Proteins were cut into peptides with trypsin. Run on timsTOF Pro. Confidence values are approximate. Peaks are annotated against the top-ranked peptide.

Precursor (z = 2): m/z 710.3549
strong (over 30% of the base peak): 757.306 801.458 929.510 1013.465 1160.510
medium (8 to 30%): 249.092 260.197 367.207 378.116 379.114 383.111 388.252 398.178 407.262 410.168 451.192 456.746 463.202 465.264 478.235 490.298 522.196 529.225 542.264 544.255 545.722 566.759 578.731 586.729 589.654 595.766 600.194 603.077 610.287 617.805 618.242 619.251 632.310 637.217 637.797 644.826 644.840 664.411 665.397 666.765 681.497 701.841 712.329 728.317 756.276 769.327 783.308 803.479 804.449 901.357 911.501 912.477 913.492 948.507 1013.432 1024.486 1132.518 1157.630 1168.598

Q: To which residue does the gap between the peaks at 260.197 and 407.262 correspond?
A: Peak-to-peak difference 147.065; matches phenylalanine (F), residue mass 147.068.

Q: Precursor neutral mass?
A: First m/z − 1.00728, then × 2: 1418.695 Da.

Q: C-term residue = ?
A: K, that is, lysine.

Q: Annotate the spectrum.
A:
  801.458 y_7
  929.510 y_8
  1160.510 b_10
  1013.465 b_9
  664.411 y_6
  1157.630 y_10
  644.840 y_11++
  701.841 precursor-NH3++
  911.501 y_8-H2O
  619.251 b_5
  465.264 y_8++
  378.116 b_3
  912.477 y_8-NH3
  407.262 y_3
  260.197 y_2
  456.746 y_8-NH3++

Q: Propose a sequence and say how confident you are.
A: MMDLQHGSLFLK
Reliability: very high, 99%

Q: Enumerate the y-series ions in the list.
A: y2, y3, y6, y7, y8, y10 and y11.

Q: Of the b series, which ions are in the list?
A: b3, b5, b9 and b10.